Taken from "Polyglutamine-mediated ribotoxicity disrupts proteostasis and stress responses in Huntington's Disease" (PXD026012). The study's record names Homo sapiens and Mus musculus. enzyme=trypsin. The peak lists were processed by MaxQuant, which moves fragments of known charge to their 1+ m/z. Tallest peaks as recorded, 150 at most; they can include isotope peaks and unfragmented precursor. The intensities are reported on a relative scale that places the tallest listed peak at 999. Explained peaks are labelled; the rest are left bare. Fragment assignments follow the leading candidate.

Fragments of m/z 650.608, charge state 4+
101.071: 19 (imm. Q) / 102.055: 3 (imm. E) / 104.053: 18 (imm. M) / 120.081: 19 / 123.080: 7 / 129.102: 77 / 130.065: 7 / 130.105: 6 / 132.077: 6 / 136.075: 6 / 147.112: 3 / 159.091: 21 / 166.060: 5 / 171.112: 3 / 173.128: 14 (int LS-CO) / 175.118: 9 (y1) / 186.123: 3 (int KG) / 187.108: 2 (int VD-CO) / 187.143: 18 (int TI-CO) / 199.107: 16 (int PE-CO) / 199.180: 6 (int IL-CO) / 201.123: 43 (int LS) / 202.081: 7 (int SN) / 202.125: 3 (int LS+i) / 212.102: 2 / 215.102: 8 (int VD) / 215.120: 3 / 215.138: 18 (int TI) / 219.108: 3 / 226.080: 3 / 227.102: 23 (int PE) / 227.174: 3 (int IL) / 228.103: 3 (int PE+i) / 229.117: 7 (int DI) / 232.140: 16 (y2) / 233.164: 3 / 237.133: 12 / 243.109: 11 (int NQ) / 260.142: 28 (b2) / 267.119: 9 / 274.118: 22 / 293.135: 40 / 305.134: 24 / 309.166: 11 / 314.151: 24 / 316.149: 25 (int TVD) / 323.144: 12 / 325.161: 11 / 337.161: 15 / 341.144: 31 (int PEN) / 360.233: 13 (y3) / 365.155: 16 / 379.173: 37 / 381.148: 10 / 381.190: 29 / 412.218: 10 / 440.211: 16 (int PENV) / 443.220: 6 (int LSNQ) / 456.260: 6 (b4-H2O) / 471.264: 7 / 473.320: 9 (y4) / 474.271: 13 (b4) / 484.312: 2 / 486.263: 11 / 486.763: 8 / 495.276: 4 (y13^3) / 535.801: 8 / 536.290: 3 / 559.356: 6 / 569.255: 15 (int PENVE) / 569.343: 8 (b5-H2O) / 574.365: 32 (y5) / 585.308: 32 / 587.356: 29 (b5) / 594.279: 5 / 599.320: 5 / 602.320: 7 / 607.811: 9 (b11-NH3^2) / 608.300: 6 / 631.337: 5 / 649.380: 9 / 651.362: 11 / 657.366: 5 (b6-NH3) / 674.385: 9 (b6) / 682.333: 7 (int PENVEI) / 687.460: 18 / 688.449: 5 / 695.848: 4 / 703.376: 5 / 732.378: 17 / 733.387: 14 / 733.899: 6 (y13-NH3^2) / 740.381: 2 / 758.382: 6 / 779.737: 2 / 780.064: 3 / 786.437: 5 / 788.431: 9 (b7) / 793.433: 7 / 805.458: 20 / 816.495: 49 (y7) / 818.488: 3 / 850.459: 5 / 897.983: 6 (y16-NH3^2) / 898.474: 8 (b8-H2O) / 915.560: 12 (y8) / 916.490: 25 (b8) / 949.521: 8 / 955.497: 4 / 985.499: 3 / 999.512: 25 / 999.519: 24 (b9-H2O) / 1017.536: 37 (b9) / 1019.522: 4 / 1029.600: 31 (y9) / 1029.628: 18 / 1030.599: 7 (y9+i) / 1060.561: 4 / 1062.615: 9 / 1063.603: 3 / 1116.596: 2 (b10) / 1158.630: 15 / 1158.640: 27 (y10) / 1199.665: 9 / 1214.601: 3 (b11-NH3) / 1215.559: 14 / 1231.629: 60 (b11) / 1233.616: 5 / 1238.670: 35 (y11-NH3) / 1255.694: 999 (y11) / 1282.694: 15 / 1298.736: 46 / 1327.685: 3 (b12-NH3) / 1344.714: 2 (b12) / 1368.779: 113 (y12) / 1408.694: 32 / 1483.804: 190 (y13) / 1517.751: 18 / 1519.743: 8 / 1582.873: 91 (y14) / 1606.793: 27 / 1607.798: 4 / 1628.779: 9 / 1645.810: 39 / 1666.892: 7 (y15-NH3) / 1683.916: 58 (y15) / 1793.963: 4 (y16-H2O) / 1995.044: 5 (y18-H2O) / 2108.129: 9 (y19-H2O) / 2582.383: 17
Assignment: MKTILSNQTVDIPENVEITLKGR (high)
Modifications: none | Monoisotopic mass: 2598.4051 Da | Explained intensity: 69% | Cleavages seen: 19 of 22 | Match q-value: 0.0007 | Precursor neutral mass: 2598.403 Da | Order taken from the database: M1-K2, T3-I4, E17-I18